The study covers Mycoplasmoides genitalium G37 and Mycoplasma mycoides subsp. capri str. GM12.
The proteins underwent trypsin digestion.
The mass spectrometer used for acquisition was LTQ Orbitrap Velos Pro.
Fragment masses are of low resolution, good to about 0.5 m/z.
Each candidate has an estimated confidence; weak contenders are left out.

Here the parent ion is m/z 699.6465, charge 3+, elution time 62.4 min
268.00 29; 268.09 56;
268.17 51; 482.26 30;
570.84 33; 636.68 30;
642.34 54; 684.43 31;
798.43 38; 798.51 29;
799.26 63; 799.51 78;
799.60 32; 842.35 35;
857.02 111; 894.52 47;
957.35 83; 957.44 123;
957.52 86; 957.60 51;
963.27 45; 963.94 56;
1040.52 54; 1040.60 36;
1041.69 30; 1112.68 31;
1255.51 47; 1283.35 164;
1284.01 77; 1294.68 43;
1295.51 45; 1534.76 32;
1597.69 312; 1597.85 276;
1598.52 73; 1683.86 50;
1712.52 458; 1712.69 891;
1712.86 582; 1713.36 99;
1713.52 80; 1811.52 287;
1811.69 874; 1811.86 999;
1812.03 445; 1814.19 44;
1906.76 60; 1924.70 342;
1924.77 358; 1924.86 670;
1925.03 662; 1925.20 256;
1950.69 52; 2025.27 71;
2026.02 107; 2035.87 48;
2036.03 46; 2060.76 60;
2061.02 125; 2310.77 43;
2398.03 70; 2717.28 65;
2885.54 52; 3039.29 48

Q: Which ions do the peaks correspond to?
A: y7 at 842.35, y8 at 957.44, y14 at 1597.69, y14++ at 799.51, y15 at 1712.69, y15++ at 857.02, y16 at 1811.86, y17 at 1924.86, y17++ at 963.27, y17+++ at 642.34, y18 at 2026.02, b11++ at 570.84, b12 at 1255.51, b18 at 1950.69, y17-H2O at 1906.76, b3-H2O at 268.09, b5-H2O at 482.26

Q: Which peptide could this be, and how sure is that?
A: ATIVDGSMHEVDSNEMAYK (99%)

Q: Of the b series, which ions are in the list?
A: b11, b12 and b18.

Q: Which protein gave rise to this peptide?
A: Elongation factor G (fusA, Q6MU82, Mycoplasma mycoides), residues 561 to 579.